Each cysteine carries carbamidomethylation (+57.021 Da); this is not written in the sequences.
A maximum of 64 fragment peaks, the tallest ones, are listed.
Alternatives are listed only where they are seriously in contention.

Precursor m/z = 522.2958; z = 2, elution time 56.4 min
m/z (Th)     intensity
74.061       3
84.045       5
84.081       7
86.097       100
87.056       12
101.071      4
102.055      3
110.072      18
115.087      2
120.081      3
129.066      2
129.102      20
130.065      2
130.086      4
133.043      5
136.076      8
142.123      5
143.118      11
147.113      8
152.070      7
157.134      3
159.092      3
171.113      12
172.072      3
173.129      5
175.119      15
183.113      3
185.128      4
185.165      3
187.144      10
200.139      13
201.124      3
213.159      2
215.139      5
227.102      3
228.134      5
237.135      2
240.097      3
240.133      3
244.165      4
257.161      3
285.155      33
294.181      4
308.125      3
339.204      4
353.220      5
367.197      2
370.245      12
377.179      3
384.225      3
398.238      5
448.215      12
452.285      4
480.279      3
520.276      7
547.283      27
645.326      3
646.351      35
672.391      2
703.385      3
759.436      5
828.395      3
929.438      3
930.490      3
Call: LGNIVVASDR
Match probability: 99%
Calculated mass: 1042.5771 Da
Share of listed intensity explained: 61%
Backbone bonds with an ion: 7 of 9
Taxon: Nematostella vectensis
Observed mass: 1042.577 Da
Order not fixed by the main ion series: L1-G2, S8-D9
Fragment annotation:
m/z 175.119: y1
m/z 377.179: y3
m/z 448.215: y4
m/z 547.283: y5
m/z 646.351: y6
m/z 759.436: y7
m/z 171.113: b2
m/z 285.155: b3
m/z 398.238: b4
m/z 480.279: b5-NH3
m/z 143.118: a2
m/z 257.161: a3
m/z 370.245: a4
m/z 172.072: int GN
m/z 185.165: int IV-CO
m/z 200.139: int NI-CO
m/z 213.159: int IV
m/z 228.134: int NI
m/z 384.225: int GNIV
m/z 86.097: imm L/I
m/z 87.056: imm N

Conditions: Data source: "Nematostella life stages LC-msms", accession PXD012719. The sample is from Nematostella vectensis. The digest was prepared with trypsin. MS instrument: Q Exactive | fragmentation: HCD.